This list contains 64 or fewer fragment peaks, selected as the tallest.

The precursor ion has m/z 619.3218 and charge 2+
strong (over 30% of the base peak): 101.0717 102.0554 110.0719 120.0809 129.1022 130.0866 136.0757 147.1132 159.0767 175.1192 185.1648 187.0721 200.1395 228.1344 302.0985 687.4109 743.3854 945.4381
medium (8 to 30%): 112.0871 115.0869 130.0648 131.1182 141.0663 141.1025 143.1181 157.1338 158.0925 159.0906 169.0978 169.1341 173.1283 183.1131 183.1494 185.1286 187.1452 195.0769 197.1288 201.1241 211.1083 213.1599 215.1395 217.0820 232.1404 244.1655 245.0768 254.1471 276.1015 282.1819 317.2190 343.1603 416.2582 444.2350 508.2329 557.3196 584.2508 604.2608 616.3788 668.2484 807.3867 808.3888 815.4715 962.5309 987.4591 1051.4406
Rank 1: AGM(ox)FQATVALGR
Assignment confidence: 99%
Other possibilities: nothing close
Modified residues: oxidation on M3 | Elemental formula: C53H88N16O16S | Monoisotopic mass: 1236.6285 Da | Error: +0.4 ppm | Protein's organism: Bordetella bronchiseptica | Measured neutral mass: 1236.629 Da | Order taken from the database: A1-M3, T7-V8, A9-L10
Assigned peaks:
a2 101.0717
Imm-R-NH3 112.0871
Imm-F 120.0809
y1-NH3 158.0925
y1 175.1192
y2 232.1404
b3 276.1015
y4 416.2582
b6-H2O 604.2608
y6 616.3788
y7 687.4109
y8 815.4715
y9 962.5309

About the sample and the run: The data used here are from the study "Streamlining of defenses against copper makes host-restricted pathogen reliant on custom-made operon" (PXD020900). Organism of origin: Bordetella bronchiseptica. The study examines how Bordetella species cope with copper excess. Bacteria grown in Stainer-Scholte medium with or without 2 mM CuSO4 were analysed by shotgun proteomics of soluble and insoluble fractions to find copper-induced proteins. Experimental condition: material: cells; medium: Stainer-Scholte medium. Proteolysis was carried out with trypsin. The peptides were measured on Q Exactive.